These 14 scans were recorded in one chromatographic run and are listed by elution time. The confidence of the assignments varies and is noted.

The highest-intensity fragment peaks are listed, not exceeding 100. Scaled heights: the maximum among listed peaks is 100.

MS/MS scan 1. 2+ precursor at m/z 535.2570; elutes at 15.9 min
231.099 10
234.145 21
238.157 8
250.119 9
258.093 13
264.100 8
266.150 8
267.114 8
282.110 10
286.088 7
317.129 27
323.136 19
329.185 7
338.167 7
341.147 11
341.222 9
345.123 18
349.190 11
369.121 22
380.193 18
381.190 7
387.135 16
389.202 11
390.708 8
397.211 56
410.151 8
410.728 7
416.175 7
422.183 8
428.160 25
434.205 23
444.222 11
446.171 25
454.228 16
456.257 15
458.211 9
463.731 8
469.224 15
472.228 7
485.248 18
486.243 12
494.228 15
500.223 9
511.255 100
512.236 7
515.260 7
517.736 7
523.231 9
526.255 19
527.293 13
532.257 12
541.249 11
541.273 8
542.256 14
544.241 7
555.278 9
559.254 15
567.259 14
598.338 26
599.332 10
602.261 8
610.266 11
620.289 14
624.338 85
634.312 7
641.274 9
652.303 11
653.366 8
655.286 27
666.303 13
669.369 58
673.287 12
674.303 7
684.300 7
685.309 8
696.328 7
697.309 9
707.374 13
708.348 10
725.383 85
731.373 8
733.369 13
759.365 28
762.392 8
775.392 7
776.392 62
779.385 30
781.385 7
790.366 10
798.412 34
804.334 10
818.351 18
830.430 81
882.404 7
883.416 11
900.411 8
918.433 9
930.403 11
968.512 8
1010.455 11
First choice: ST(-h2o)C(pam)TINYSK
Confidence: 50%
Next best: S(-h2o)TC(pam)TINYSK, 35%; something unlisted, 15%
Protein's organism: Homo sapiens
Assigned peaks for the leading candidate: y4 (511.255); y6 (725.383); y5 (624.338); y3 (397.211); a3 (317.129); b6-H2O (655.286); b4 (446.171); b4-H2O (428.160); y2 (234.145); precursor-H2O 2+ (526.255); b3 (345.123); b7-H2O (818.351); y4-NH3 (494.228); b5 (559.254); y6-H2O (707.374); b5-H2O (541.249); y6-NH3 (708.348); internal-TIN (329.185); y7-NH3 (882.404)

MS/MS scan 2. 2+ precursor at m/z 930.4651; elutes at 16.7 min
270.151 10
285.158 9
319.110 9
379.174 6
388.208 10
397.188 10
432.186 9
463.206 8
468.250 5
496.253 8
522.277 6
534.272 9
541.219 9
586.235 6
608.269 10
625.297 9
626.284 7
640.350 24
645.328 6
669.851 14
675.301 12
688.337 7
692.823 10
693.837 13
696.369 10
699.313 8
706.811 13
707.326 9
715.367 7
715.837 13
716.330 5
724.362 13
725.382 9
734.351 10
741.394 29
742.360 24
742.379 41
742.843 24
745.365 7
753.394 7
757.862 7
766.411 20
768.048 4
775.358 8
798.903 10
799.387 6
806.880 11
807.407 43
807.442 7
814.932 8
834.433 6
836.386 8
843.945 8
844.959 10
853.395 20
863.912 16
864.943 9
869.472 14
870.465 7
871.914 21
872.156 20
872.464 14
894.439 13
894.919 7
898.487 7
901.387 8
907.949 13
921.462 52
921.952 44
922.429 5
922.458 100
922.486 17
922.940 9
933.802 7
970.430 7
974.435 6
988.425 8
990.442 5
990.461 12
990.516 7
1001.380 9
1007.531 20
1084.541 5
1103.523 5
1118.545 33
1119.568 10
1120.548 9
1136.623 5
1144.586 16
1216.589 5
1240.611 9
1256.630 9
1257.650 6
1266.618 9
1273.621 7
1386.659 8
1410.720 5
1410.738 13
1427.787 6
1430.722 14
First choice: C(pam)GSLGNIHHKPGGGQVEV
Confidence: 99%
Calculated monoisotopic mass: 1858.9108 Da
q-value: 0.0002
Protein's organism: Homo sapiens
Assigned peaks: precursor-H2O 2+ (921.462); precursor-NH3 2+ (921.952); b16 2+ (807.407); y8 (742.379); b10 (1118.545); b17 2+ (871.914); y10 (1007.531); b8 (853.395); y11 (1144.586); y8-H2O (724.362); b14 2+ (693.837); b9 (990.461); b16-NH3 2+ (798.903); internal-IHH (388.208); b4 (432.186); b3 (319.110); b8-NH3 (836.386); y16 2+ (814.932); internal-PGGGQV (496.253); b7-NH3 (699.313); b14 (1386.659); b15 2+ (757.862); y9 (870.465); y10-NH3 (990.516); y12 (1257.650); y17-H2O 2+ (834.433); y7 (645.328); b6-NH3 (586.235); y14-H2O (1410.720); b7 (716.330)

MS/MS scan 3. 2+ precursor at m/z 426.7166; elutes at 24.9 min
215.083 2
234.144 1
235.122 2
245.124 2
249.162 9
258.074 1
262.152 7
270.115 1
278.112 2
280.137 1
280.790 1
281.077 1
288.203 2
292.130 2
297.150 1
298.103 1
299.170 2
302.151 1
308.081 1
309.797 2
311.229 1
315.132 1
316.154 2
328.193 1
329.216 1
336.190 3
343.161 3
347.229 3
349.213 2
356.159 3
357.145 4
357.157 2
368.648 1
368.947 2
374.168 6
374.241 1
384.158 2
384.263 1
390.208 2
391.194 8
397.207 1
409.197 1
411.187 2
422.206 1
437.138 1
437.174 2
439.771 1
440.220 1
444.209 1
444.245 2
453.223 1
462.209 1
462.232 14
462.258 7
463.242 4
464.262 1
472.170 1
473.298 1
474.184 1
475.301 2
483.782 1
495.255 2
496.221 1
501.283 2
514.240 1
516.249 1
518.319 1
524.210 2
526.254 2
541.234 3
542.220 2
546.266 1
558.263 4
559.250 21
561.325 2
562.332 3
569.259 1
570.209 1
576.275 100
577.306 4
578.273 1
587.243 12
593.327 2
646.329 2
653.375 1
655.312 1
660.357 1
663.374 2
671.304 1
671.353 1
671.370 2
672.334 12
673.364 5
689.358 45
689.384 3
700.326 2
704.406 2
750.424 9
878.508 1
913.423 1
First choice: YLNAESR
Confidence: 99%
Calculated monoisotopic mass: 851.4137 Da
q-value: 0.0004
Protein's organism: Homo sapiens
Assigned peaks: y5 (576.275); y6 (689.358); y5-NH3 (559.250); b4 (462.232); y6-NH3 (672.334); a2 (249.162); b3 (391.194); y2 (262.152); b3-NH3 (374.168); y5-H2O (558.263); y2-NH3 (245.124); internal-LNA (299.170); y6-H2O (671.353); internal-NAE (315.132)

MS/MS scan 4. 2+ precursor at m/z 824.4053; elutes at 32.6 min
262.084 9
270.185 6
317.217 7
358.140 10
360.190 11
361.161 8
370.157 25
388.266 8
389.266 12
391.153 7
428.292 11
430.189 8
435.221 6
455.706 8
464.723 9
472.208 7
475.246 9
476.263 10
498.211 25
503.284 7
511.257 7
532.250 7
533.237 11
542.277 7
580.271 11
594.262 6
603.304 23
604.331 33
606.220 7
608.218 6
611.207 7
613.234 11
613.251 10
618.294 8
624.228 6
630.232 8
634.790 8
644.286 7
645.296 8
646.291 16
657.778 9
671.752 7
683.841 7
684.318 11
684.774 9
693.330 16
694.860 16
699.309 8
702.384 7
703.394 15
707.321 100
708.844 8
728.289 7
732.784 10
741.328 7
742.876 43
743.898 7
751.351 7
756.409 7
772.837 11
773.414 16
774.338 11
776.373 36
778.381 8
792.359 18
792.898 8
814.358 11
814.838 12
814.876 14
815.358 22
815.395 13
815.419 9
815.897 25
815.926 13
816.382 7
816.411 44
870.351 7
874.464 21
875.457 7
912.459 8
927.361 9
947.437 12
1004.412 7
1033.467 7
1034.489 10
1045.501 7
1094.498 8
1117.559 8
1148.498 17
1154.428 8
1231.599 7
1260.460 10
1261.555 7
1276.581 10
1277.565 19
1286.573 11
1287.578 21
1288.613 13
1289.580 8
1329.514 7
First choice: YPVGNN(deam)QTAVQDNVK
Confidence: 60%
Next best: YPVGNNQ(deam)TAVQDNVK, 20%; YPVGN(deam)NQTAVQDNVK, 15%
Protein's organism: Homo sapiens
Assigned peaks for the leading candidate: y14 2+ (742.876); precursor-NH3 2+ (815.897); y5 (603.304); y8 (874.464); b6 (646.291); y7 (773.414); y12 (1288.613); precursor-H2O 2+ (815.395); b7 (774.338); b3 (360.190); y4 (475.246); y10 (1117.559); b10 (1045.501); y6 (702.384); y11 (1231.599)

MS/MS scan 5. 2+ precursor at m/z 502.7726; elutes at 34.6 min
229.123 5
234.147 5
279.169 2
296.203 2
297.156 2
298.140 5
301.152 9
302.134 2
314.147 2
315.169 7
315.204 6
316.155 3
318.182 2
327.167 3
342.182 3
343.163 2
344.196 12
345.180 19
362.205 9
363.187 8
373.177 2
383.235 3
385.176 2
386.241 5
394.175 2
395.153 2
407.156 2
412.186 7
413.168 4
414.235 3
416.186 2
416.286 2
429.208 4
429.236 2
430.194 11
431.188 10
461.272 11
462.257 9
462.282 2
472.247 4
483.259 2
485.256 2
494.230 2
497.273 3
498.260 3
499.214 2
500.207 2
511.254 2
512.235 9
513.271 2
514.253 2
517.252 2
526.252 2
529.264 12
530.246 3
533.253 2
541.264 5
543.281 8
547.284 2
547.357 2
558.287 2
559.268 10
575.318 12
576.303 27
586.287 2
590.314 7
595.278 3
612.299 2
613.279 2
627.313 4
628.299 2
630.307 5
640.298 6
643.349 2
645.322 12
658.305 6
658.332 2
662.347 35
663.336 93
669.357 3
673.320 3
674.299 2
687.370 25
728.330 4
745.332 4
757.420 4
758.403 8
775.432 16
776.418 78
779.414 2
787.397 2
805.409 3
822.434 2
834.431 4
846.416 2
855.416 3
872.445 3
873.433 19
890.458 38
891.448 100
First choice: LDLSNVQSK selected as M+1
Confidence: 45%
Next best: LDLSN(deam)VQSK, 40%; something unlisted, 15%
Protein's organism: Homo sapiens
Assigned peaks for the leading candidate: y8 (890.458); y6 (662.347); y8-NH3 (873.433); y3-NH3 (345.180); y7 (775.432); y6-NH3 (645.322); y5 (575.318); y3-H2O (344.196); y4 (461.272); internal-DLSN (430.194); y3 (362.205); internal-SNV (301.152); y7-NH3 (758.403); b5 (543.281); internal-LSN (315.169); b2 (229.123); y2 (234.147); y7-H2O (757.420); internal-SNVQ (429.208); internal-LSNV (414.235); y8-H2O (872.445); b5-NH3 (526.252); b4 (429.236); y5-NH3 (558.287); internal-LSN-H2O (297.156)

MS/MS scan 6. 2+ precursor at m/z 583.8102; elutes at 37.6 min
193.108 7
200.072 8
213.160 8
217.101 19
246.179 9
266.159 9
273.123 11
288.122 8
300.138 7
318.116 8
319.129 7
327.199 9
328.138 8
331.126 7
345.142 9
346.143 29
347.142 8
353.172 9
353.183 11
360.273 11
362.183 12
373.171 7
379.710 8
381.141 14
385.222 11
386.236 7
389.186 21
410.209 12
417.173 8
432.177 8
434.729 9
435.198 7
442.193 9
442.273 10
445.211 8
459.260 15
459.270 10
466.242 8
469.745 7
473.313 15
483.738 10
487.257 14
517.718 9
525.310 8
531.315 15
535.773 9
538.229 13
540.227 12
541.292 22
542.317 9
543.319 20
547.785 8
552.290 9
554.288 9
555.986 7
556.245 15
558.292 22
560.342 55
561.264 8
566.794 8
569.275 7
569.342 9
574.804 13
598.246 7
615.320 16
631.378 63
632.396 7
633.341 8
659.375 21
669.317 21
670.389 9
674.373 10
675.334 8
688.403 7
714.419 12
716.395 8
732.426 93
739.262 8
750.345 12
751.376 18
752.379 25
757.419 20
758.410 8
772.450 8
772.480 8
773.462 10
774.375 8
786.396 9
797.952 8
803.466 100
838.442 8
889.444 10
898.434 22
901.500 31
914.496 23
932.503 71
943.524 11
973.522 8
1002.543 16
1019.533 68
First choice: FSEATASNLVK
Confidence: 99%
Calculated monoisotopic mass: 1165.5979 Da
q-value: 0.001
Protein's organism: Homo sapiens
Assigned peaks: y8 (803.466); y7 (732.426); y9 (932.503); y10 (1019.533); y6 (631.378); y5 (560.342); b3-H2O (346.143); y9-H2O (914.496); y5-NH3 (543.319); b2-H2O (217.101); y4 (473.313); precursor-H2O 2+ (574.804); y7-H2O (714.419); y2 (246.179); internal-SEA (288.122); b4-H2O (417.173); internal-EATA (373.171)

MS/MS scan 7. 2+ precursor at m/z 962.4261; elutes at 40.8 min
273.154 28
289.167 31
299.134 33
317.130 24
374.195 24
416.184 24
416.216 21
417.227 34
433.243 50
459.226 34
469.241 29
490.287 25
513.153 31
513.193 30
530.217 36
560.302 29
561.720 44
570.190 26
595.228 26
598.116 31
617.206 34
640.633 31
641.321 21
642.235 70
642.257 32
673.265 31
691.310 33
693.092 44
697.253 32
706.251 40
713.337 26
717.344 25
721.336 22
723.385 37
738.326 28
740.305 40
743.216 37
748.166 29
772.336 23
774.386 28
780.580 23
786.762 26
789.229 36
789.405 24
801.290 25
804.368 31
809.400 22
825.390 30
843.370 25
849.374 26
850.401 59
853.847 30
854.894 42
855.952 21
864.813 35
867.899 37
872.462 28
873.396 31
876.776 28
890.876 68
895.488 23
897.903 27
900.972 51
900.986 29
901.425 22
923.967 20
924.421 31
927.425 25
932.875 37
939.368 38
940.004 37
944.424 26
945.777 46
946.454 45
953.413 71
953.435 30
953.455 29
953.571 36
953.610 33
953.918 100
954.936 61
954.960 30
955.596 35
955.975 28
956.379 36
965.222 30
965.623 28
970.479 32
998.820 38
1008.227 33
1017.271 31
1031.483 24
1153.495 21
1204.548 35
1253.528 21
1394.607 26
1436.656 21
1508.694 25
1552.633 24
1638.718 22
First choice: no reliable match

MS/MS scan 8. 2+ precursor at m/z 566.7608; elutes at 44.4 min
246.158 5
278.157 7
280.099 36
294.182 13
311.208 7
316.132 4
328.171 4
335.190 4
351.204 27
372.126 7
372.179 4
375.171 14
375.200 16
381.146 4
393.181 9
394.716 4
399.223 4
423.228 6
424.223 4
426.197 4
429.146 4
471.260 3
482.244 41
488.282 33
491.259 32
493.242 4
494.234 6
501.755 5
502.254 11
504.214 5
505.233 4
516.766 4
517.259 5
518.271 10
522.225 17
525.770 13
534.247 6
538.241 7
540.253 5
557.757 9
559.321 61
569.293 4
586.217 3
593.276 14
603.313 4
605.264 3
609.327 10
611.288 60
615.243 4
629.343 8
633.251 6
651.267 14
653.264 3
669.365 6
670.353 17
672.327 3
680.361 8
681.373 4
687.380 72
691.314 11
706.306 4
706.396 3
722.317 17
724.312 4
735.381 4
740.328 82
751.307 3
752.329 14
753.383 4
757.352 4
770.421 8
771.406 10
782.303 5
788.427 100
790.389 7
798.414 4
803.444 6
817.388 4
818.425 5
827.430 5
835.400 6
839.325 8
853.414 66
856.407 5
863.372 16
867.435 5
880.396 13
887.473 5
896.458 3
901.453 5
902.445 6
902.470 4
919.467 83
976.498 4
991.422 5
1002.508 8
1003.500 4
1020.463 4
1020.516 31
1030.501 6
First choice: C(triox)KLEEMGFK
Confidence: 90%
Calculated monoisotopic mass: 1131.4940 Da
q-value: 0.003
Assigned peaks: y6 (740.328); y7 (853.414); y5 (611.288); y4 (482.244); b2 (280.099); y8 2+ (491.259); y3 (351.204); b4 (522.225); y6-H2O (722.317); b5 (651.267); b3-H2O (375.171); y5-H2O (593.276); y2 (294.182); b3 (393.181); b7 (839.325); y7-H2O (835.400); b5-H2O (633.251); b6 (782.303); b4-H2O (504.214); internal-LEE (372.179)

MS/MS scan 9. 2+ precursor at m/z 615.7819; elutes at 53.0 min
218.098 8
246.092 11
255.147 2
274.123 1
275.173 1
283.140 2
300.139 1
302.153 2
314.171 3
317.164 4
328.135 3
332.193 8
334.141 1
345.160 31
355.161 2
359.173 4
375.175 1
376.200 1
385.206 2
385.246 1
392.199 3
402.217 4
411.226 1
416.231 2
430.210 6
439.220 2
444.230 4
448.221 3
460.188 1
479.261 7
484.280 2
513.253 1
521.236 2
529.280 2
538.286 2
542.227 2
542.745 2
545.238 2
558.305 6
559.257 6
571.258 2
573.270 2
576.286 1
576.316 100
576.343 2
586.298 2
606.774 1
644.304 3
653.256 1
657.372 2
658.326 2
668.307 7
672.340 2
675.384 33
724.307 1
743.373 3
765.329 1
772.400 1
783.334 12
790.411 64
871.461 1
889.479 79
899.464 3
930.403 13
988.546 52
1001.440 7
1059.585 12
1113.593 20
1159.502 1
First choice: AGTAFDFENMK
Confidence: 90%
Calculated monoisotopic mass: 1229.5387 Da
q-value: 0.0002
Protein's organism: Homo sapiens
Assigned peaks: y7 (930.403); y6 (783.334); y5 (668.307); y8 (1001.440); b5-H2O (430.210); b5 (448.221); y3 (392.199); b4-H2O (283.140); y9-H2O 2+ (542.745); y10-H2O 2+ (571.258); b6-H2O (545.238); y4 (521.236); y3-NH3 (375.175); precursor-H2O 2+ (606.774); y10 (1159.502); y6-H2O (765.329)

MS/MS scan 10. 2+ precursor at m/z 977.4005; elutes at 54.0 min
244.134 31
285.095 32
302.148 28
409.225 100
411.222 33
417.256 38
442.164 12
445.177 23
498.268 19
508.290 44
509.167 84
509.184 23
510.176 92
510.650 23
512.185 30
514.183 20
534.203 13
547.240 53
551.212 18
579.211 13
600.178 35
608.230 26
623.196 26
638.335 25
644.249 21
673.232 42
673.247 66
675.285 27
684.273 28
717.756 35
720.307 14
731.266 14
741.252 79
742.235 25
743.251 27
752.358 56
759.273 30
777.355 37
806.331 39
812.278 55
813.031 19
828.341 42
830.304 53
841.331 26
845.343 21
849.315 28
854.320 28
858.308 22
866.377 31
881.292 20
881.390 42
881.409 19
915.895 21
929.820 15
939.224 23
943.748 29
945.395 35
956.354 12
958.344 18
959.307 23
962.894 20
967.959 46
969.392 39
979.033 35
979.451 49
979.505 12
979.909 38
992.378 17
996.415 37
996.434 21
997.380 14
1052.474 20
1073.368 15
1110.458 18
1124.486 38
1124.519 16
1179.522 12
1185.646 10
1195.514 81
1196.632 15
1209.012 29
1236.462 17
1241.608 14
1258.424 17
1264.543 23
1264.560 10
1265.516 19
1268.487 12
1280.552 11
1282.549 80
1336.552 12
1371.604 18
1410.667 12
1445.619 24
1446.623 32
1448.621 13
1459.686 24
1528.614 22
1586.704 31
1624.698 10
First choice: (fo)-AMYDYSAQDEDEVSFR
Confidence: 85%
Next best: something unlisted, 15%
Calculated monoisotopic mass: 1952.7734 Da
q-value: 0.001
Protein's organism: Homo sapiens
Assigned peaks: y3 (409.225); b4 (509.167); y10 (1195.514); y11 (1282.549); b6-H2O (741.252); y6 (752.358); b7-H2O (812.278); b7 (830.304); y4 (508.290); y9 (1124.486); y12 isotope (1446.623); b6 (759.273); y12 (1445.619); y11-H2O (1264.543); y8 (996.434); y7 (881.409); y11-NH3 (1265.516); b8 (958.344); b9 (1073.368); a6 (731.266); internal-YDY (442.164)

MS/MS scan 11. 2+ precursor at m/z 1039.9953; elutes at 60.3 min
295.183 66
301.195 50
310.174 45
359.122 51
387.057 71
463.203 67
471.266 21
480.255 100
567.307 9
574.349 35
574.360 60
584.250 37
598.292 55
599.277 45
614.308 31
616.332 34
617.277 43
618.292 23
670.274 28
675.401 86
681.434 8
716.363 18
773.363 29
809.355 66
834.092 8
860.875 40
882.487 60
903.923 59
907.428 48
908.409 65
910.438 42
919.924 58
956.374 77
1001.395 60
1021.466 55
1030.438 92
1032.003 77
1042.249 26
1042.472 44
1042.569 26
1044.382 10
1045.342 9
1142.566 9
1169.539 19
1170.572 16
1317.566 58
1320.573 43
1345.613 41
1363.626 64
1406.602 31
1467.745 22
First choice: (fo)-IVSSSDVGHDEYSTQSLVK
Confidence: 90%
Calculated monoisotopic mass: 2077.9804 Da
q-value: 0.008
Protein's organism: Homo sapiens
Assigned peaks: y6 (675.401); b17-H2O 2+ (908.409); y12 (1363.626); y5 (574.360); y17 2+ (919.924); b12 (1317.566); b3-H2O (310.174); b6-H2O (599.277); b6 (617.277); b9 (910.438); y12-H2O (1345.613); b16 2+ (860.875); b8 (773.363)

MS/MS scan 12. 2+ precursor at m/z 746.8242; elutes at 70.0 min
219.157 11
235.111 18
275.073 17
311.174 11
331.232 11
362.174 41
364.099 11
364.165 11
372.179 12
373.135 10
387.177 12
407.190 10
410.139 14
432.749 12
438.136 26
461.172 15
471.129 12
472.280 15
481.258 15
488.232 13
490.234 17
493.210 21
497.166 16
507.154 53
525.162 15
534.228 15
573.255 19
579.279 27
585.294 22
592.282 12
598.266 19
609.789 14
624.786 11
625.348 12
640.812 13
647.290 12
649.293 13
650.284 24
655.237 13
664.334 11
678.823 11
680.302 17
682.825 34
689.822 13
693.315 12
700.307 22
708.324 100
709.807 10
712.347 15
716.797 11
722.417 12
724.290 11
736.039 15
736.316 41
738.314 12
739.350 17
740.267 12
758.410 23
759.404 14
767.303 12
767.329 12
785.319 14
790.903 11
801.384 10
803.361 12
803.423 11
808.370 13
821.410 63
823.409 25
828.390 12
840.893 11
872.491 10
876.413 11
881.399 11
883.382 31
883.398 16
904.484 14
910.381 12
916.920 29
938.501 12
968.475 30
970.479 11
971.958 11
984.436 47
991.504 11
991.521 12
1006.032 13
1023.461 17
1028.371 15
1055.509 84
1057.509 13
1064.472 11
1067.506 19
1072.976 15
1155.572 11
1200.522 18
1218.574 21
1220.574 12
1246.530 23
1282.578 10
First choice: (fo)-DMYSFLEDM(ox)GLK
Confidence: 85%
Next best: something unlisted, 15%
Calculated monoisotopic mass: 1491.6262 Da
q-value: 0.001
Protein's organism: Homo sapiens
Assigned peaks: y6 (708.324); y9 (1055.509); y7 (821.410); b4-H2O (507.154); y8 (968.475); y5 (579.279); b3 (438.136); y10 (1218.574); b2 (275.073); b4 (525.162); y10 2+ (609.789); b6 (785.319); y8-CH4SO (904.484); a3 (410.139); precursor-NH3 2+ (738.314); b6-H2O (767.303)

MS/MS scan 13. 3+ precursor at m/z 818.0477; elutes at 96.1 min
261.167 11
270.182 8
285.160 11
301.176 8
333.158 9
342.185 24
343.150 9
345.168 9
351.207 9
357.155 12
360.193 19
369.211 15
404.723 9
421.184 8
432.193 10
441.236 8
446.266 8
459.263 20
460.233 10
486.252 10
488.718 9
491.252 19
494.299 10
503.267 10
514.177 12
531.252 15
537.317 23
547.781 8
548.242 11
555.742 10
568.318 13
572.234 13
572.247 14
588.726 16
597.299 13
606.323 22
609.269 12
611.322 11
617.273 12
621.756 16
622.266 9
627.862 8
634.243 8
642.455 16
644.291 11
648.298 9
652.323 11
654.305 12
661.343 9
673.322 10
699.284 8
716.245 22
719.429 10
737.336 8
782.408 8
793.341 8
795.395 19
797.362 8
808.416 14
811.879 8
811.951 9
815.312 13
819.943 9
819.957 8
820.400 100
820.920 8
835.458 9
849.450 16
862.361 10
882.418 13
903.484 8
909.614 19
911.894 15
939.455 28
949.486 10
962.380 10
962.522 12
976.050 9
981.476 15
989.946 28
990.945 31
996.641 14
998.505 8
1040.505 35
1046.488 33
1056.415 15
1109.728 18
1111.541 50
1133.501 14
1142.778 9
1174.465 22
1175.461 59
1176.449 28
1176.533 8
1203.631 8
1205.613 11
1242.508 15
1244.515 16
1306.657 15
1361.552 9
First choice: VSC(pam)LGVTDDGMAVATGSWDSFLK with a sodium ion in place of a proton (+21.982 Da) (unlocalised)
Confidence: 90%
Assigned peaks: y10 (1111.541); y9 (1040.505); y20 2+ (1046.488); y19 2+ (989.946); y8 (939.455); y6 (795.395); b12 (1242.508); b5 (531.252); y17 2+ (911.894); y21 2+ (1133.501); y11-NH3 2+ (597.299); y4 (494.299); a5 (503.267); a3 (333.158); b3-H2O (343.150)

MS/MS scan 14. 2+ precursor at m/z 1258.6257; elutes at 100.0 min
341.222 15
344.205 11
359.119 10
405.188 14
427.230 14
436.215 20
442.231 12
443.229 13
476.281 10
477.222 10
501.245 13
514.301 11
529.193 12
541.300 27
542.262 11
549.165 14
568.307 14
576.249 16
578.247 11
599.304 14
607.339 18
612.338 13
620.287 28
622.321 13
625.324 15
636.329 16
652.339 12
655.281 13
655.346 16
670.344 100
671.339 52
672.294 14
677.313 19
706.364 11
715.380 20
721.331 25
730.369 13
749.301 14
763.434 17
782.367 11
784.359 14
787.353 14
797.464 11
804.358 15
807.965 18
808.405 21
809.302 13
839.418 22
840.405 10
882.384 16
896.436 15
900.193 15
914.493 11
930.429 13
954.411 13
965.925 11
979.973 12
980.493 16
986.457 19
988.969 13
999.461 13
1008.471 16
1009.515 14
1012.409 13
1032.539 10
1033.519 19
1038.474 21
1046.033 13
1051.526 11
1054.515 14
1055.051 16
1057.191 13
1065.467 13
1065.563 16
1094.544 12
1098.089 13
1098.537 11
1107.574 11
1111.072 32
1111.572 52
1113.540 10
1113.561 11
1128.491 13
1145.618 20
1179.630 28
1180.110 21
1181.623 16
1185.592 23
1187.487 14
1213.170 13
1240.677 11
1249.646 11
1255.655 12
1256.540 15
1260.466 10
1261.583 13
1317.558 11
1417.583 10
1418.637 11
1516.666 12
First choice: not identified

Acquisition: Material from Homo sapiens was analysed. Cortex homogenised, sarkosyl-insoluble fraction isolated by ultracentrifugation, FASP trypsin digestion with acrylamide alkylation, C18 desalting; nanoElute C18 90 min gradient on timsTOF Pro in DDA-PASEF mode. Sample details: material: cerebral cortex; clinical group: Alzheimer disease; extract: sarkosyl-insoluble fraction. Digestion was done with trypsin. The experiment used timsTOF Pro as its mass spectrometer.